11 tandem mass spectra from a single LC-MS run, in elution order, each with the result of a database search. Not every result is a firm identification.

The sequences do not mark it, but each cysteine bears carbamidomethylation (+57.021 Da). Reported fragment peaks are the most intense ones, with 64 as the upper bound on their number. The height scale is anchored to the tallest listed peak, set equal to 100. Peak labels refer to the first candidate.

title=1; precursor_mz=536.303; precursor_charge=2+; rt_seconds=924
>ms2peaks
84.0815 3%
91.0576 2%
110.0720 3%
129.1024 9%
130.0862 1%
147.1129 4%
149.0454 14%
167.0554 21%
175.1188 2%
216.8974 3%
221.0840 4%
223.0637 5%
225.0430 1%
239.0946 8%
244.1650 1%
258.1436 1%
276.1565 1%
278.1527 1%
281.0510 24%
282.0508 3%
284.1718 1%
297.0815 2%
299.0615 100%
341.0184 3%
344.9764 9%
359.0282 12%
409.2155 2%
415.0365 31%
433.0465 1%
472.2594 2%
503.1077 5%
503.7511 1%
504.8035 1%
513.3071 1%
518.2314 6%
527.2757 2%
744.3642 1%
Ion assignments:
129.10 y(1)-H2O+
147.11 y(1)+
84.08 imm(K-NH3)
472.26 y(9)++
130.09 y(1)-NH3+
744.36 y(7)+
Peptide call: KAKPAM(+15.99)PQGK
Probability correct: 0.90
Other contenders: nothing close
Calculated mass: 1070.5907 Da; Protein match: ATP-citrate synthase (Acly, Q91V92); Measured neutral mass: 1070.591 Da

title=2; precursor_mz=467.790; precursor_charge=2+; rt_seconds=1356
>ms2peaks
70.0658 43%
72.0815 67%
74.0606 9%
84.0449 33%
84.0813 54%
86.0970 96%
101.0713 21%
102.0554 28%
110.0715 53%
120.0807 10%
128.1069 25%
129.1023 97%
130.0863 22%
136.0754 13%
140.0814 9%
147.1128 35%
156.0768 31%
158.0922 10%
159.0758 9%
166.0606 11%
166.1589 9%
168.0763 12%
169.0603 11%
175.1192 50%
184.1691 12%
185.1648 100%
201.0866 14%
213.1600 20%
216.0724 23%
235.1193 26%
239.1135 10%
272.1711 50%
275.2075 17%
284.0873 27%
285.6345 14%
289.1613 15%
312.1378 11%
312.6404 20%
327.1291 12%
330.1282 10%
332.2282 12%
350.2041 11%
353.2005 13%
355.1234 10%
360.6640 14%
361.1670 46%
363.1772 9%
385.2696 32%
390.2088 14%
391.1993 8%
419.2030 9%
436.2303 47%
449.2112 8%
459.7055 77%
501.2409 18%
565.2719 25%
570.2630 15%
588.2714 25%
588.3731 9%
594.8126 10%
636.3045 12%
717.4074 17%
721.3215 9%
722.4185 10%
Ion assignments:
185.16 a(2)+
129.10 y(1)-H2O+
86.10 imm(L/I)
72.08 imm(V)
84.08 imm(K-NH3)
147.11 y(1)+
84.04 imm(Q-NH3)
130.09 y(1)-NH3+
101.07 imm(Q)
213.16 b(2)+
353.20 y(6)-NH3++
136.08 imm(Y)
332.23 y(3)+
722.42 y(6)+
391.20 internal VQY
Peptide call: LVQYVKGK
Probability correct: 0.80
Other contenders: nothing close
Measured neutral mass: 933.565 Da

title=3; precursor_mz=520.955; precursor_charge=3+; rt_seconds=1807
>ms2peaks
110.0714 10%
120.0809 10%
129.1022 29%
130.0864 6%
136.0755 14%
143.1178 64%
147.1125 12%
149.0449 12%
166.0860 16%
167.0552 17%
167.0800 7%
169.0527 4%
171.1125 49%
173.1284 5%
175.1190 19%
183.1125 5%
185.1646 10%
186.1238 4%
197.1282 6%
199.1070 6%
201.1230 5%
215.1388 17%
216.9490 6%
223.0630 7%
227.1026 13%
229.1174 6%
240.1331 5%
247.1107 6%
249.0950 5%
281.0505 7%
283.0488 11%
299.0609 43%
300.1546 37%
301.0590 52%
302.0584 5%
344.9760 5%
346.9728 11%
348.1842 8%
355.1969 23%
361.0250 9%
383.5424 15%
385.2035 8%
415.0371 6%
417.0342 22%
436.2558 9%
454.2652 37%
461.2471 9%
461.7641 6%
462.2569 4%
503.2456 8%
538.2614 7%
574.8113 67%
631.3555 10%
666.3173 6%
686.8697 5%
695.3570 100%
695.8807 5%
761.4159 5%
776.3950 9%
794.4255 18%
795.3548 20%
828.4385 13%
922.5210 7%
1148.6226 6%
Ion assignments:
695.36 y(6)+
574.81 y(10)++
143.12 a(2)+
171.11 b(2)+
300.15 b(3)+
454.27 internal PEKV
355.20 internal PEK
175.12 y(1)+
794.43 y(7)+
227.10 internal PE
110.07 imm(H)
631.36 y(11)++
461.25 y(4)+
348.18 y(6)++
922.52 y(8)+
197.13 internal VP
461.76 y(8)++
199.11 internal PE-CO
229.12 internal VE
1148.62 y(10)+
695.88 y(12)++
201.12 internal VE-CO
686.87 y(12)-H2O++
Peptide call: AVEIPEKVPHSQAR
Probability correct: 0.99
Other contenders: nothing close
Calculated mass: 1559.8420 Da; Protein match: sn-1-specific diacylglycerol lipase ABHD11 (Abhd11, Q8K4F5); Measured neutral mass: 1559.843 Da

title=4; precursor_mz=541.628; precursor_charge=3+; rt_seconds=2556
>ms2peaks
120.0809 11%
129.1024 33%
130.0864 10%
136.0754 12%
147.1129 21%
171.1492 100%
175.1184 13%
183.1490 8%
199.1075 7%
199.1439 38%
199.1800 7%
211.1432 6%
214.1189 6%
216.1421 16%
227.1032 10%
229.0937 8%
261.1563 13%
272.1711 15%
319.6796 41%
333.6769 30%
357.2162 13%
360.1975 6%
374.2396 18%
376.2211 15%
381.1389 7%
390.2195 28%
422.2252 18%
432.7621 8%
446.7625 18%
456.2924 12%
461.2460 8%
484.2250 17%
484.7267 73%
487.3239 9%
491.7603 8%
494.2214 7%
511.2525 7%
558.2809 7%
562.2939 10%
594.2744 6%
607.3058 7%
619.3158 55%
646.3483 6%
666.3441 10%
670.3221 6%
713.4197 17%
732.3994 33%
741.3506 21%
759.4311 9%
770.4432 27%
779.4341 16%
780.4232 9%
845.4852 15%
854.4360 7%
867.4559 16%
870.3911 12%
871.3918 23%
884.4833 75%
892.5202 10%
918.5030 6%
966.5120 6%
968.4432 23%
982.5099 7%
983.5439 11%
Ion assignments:
867.46 y(7)-H2O+
175.12 y(1)+
120.08 b(2)-H2O++
491.76 y(8)++
982.51 y(8)+
558.28 y(4)+
966.51 b(9)+
Peptide call: KQVEGVPDLVHVM(+15.99)R
Probability correct: 0.90
Other contenders: nothing close
Calculated mass: 1621.8610 Da; Protein match: Protein phosphatase 1A (Ppm1a, P49443); Measured neutral mass: 1621.862 Da
Another precursor seems to contribute: VVNGPEILNK (2+), giving y(1)+ 147.11, b(2)+ 199.14, y(2)+ 261.16, y(3)+ 374.24, y(4)+ 487.32, y(6)+ 713.42, y(7)+ 770.44, y(8)+ 884.48, y(9)+ 983.54

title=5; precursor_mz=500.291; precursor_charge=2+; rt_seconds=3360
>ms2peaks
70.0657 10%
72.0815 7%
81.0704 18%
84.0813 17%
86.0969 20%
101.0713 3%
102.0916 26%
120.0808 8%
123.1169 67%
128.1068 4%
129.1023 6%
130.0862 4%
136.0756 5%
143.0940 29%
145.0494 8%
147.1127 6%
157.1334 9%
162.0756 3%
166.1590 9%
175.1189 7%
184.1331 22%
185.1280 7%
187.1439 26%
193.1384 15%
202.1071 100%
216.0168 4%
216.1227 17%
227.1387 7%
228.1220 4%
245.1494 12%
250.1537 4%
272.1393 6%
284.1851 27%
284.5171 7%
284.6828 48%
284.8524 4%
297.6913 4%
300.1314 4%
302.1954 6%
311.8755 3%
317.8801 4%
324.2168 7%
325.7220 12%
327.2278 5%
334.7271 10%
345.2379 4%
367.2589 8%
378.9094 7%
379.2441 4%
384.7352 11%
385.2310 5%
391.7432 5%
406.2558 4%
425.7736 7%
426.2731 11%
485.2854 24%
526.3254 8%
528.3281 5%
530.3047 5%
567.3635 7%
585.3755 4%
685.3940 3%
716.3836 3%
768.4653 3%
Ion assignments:
86.10 imm(L/I)
157.13 a(2)+
175.12 y(1)+
72.08 imm(V)
185.13 b(2)+
272.14 y(2)-NH3+
530.30 y(4)+
716.38 y(5)+
101.07 imm(Q)
Peptide call: AIVWLQNR
Probability correct: 0.90
Other contenders: nothing close
Calculated mass: 998.5661 Da; Protein match: E3 ubiquitin-protein ligase HECTD1 (Hectd1, Q69ZR2); Measured neutral mass: 998.567 Da

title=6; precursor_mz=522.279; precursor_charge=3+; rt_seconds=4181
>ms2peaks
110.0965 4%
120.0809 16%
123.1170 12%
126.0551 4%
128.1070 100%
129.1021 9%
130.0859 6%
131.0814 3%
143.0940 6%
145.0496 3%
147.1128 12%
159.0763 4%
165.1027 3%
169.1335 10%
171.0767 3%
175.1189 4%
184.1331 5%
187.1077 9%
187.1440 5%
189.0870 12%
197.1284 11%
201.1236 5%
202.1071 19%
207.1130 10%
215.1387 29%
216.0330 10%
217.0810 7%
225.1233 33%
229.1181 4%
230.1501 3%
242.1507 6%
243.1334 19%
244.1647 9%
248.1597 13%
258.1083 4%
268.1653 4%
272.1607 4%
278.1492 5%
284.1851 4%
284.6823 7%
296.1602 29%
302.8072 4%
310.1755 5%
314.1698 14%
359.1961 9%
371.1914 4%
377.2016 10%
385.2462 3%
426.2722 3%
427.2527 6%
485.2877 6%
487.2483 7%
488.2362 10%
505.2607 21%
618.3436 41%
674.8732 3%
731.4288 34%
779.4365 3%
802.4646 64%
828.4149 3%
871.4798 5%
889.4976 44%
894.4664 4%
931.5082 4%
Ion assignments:
189.09 a(2)+
147.11 y(1)+
129.10 y(1)-H2O+
217.08 b(2)+
130.09 y(1)-NH3+
310.18 y(2)+
894.47 y(7)+
674.87 y(11)++
779.44 y(6)+
Peptide call: SELDLLDIRAEYK
Probability correct: 0.90
Other contenders: nothing close
Calculated mass: 1563.8144 Da; Protein match: Annexin A11 (Anxa11, P97384); Measured neutral mass: 1563.815 Da

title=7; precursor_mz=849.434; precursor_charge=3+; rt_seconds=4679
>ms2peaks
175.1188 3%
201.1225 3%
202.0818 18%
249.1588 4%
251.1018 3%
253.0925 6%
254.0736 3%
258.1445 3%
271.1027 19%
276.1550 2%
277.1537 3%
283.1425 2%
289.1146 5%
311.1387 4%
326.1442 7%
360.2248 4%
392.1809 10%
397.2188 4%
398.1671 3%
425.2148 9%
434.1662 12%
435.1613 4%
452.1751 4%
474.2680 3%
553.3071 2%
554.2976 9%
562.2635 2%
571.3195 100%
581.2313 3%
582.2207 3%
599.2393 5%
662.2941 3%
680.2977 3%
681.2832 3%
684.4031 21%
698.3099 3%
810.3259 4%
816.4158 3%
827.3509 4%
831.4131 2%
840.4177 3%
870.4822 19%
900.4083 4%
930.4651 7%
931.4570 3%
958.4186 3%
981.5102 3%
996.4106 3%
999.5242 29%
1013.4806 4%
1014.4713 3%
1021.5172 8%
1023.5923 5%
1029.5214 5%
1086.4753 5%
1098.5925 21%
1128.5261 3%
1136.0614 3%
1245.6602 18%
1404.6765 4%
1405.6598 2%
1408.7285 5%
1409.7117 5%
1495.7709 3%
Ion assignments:
392.18 b(3)+
1021.52 y(18)++
930.47 y(8)+
1029.52 y(9)+
249.16 a(2)+
1404.68 b(12)+
258.14 y(2)-H2O+
277.15 b(2)+
816.42 y(7)+
1136.06 b(20)++
276.16 y(2)+
Peptide call: YLDIPKMLDAEDIVNTARPDEK
Probability correct: 0.90
Other contenders: nothing close
Calculated mass: 2545.2734 Da; Protein match: Alpha-actinin-4 (Actn4, P57780); Measured neutral mass: 2545.280 Da
Another precursor seems to contribute: NSSYFVEWIPNNVK (2+), giving b(2)+ 202.08, b(3)+ 289.11, y(3)+ 360.22, b(4)+ 452.18, y(4)+ 474.27, y(5)+ 571.32, y(6)+ 684.40, b(6)+ 698.31, b(7)+ 827.35, y(7)+ 870.48, y(8)+ 999.52, y(9)+ 1098.59, y(10)+ 1245.66, y(11)+ 1408.73

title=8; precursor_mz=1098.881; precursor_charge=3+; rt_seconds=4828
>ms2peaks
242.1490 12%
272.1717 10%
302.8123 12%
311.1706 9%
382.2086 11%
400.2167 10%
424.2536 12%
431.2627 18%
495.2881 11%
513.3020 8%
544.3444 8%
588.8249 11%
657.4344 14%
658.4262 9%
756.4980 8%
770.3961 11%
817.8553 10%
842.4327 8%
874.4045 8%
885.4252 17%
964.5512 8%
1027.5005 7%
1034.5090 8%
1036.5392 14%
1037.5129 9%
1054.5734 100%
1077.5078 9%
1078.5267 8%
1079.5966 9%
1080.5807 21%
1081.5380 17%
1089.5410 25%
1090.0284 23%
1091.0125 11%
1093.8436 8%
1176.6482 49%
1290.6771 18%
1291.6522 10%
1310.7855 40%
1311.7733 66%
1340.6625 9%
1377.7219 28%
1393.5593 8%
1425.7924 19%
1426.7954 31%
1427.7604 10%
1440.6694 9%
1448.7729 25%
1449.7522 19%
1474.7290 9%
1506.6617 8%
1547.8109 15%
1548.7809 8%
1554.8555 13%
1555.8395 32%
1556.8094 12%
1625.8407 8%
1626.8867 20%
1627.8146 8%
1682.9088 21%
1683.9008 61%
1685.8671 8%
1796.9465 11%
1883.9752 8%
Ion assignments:
1176.65 y(10)+
1377.72 y(12)+
1448.77 y(13)+
1290.68 y(11)+
1547.81 y(14)+
588.82 y(10)++
817.86 b(16)++
1079.60 y(9)+
874.40 b(17)++
1393.56 b(13)+
1506.66 b(14)+
964.55 y(8)+
Peptide call: KM(+15.99)VNSVEGCADDALAGLVASNPDLQLLQGHR
Probability correct: 0.90
Other contenders: nothing close
Calculated mass: 3293.6133 Da; Protein match: Triokinase/FMN cyclase (Tkfc, Q8VC30); Measured neutral mass: 3293.621 Da

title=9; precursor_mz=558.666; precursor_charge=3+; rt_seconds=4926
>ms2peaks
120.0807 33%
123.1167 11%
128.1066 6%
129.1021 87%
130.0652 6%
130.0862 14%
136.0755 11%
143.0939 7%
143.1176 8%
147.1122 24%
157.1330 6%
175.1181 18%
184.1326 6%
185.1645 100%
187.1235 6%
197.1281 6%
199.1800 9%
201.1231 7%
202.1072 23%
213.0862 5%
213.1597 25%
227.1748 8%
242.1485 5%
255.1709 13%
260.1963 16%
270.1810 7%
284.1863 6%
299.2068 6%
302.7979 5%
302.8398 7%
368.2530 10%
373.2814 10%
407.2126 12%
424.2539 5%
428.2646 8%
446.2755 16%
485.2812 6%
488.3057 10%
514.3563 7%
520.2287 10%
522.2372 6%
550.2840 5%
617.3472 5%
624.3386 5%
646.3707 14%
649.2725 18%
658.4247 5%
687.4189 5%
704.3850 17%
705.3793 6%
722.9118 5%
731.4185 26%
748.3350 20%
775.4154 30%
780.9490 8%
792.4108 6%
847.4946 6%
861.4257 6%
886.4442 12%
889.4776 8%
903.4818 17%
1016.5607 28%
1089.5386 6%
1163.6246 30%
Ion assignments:
185.16 a(2)+
129.10 y(1)-H2O+
120.08 imm(F)
775.42 y(7)+
1163.62 y(10)+
1016.56 y(9)+
731.42 y(13)++
213.16 b(2)+
147.11 y(1)+
903.48 y(8)+
704.39 y(6)+
260.20 y(2)+
446.28 internal GLKF
130.09 y(1)-NH3+
646.37 y(11)++
886.44 y(8)-NH3+
488.31 y(4)+
373.28 y(3)+
199.18 internal LL-CO
780.95 y(14)++
227.17 internal LL
270.18 b(3)+
299.21 internal GLK
617.35 y(5)+
658.42 b(6)+
242.15 internal LQ
722.91 y(13)-NH3++
Peptide call: LVGLKFLQASEDLLK
Probability correct: 0.99
Other contenders: nothing close
Calculated mass: 1672.9764 Da; Measured neutral mass: 1672.976 Da

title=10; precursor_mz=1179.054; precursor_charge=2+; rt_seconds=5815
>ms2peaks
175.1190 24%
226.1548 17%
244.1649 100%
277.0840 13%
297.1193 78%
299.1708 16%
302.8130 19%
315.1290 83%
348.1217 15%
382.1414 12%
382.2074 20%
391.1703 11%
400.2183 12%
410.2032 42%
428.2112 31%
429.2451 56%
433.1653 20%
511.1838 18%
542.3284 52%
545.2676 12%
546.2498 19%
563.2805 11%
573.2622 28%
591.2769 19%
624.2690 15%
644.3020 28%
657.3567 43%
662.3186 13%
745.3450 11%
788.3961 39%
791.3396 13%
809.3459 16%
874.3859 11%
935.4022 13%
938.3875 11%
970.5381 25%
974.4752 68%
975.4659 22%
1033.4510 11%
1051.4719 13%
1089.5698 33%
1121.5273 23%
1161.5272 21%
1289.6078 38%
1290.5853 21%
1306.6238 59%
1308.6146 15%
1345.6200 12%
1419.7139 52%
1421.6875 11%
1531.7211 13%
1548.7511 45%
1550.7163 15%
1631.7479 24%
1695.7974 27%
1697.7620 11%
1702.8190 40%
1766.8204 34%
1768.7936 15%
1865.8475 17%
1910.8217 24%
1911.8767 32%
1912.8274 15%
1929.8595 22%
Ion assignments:
244.16 y(2)+
315.13 b(3)+
297.12 b(3)-H2O+
974.48 y(8)+
1306.62 y(11)+
429.25 y(4)+
1419.71 y(12)+
542.33 y(5)+
1548.75 y(13)+
657.36 y(6)+
410.20 b(4)-H2O+
1702.82 y(15)-CH4SO+
788.40 y(7)+
1289.61 y(11)-NH3+
1766.82 y(15)+
1911.88 y(16)-H2O+
428.21 b(4)+
644.30 b(6)-H2O+
573.26 b(5)-H2O+
1695.80 y(14)+
1161.53 b(10)-H2O+
591.28 b(5)+
511.18 internal YAM(+15.99)E
226.15 y(2)-H2O+
299.17 internal GQL
809.35 b(7)+
348.12 internal AM(+15.99)E
791.34 b(7)-H2O+
277.08 internal M(+15.99)E
662.32 b(6)+
1051.47 b(9)+
1531.72 y(13)-NH3+
400.22 a(4)+
382.14 internal YAM(+15.99)
563.28 a(5)+
938.39 b(8)+
745.35 b(7)-CH4SO+
Peptide call: EGQLYAM(+15.99)ELQGFWMDIGQPK
Probability correct: 0.99
Other contenders: nothing close
Calculated mass: 2356.0868 Da; Protein match: Mannose-1-phosphate guanylyltransferase catalytic subunit beta (Gmppb, Q8BTZ7); Measured neutral mass: 2356.093 Da

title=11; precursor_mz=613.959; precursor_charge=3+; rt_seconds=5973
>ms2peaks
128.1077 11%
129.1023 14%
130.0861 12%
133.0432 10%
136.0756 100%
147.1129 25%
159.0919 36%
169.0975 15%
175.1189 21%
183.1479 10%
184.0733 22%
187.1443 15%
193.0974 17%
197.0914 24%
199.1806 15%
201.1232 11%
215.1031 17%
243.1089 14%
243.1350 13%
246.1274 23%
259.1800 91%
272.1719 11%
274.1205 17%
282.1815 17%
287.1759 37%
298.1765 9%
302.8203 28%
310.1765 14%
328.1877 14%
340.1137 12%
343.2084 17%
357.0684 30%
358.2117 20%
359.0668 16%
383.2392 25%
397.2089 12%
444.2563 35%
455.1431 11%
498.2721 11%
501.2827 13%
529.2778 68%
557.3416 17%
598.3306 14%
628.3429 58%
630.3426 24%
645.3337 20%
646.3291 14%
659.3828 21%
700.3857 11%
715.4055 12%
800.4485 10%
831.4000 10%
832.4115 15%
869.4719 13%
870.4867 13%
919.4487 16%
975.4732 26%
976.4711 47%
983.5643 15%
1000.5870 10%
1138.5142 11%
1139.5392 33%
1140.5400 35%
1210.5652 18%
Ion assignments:
444.26 y(4)+
197.09 b(2)-H2O+
175.12 y(1)+
358.21 y(7)++
343.21 y(3)+
215.10 b(2)+
557.34 y(5)+
310.18 b(3)-H2O+
328.19 b(3)+
715.41 y(7)+
272.17 y(2)+
133.04 imm(C(cam))
Peptide call: (+42.01)-ATLCLFDM(+15.99)DGTLTAPR
Probability correct: 0.90
Other contenders: nothing close
Calculated mass: 1838.8543 Da; Protein match: Phosphomannomutase 2 (Pmm2, Q9Z2M7); Measured neutral mass: 1838.855 Da

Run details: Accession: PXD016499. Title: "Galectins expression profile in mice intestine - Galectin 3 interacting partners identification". Sample from Mus musculus. The sample: strain: C57BL/6; material: jejunum enterocytes. enzyme=trypsin. The method of fragmentation was HCD.